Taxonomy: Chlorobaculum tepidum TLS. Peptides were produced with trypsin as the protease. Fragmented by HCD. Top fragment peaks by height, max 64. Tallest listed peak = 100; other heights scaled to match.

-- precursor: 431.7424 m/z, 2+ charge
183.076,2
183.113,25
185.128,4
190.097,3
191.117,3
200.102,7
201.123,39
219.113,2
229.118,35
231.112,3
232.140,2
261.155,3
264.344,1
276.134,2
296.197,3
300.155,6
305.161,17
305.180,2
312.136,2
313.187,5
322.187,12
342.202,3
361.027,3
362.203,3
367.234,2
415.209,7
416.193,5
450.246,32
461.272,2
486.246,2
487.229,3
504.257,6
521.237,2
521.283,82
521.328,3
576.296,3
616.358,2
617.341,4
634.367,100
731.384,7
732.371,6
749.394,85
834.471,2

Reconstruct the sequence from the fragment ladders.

The precursor at m/z 431.7424 with charge 2+ has a neutral mass of 861.470 Da.

y series | from C-terminus | start H2O + H+ (19.018):
y2 322.187: +303.169 = maybe F + R; order not shown
y3 450.246: +128.059 = Q
y4 521.283: +71.037 = A
y5 634.367: +113.084 = L/I
y6 749.394: +115.027 = D
What remains between the final y ion and the whole peptide (MH+)? 113.08 = L/I

The b series goes from the N-terminus, and its starting value is a proton (1.007):
b2 229.118: +228.111 = maybe D + L/I, or E + V, or M + P; order not shown
b3 342.202: +113.084 = L/I

What the steps support is LDLAQ<gap 303.169>; they leave the rest open. Read L as L or I.

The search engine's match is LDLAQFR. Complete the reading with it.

303.169 = FR (calculated 303.170)
Whole peptide: calculated 861.471 Da, measured 861.470.

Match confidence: 99%
Peak identities:
185.128 → internal LA
200.102 → internal AQ
201.123 → a2
229.118 → b2
276.134 → internal QF
300.155 → internal DLA
305.161 → y2-NH3
313.187 → internal LAQ
322.187 → y2
342.202 → b3
450.246 → y3
504.257 → y4-NH3
521.283 → y4
617.341 → y5-NH3
634.367 → y5
731.384 → y6-H2O
732.371 → y6-NH3
749.394 → y6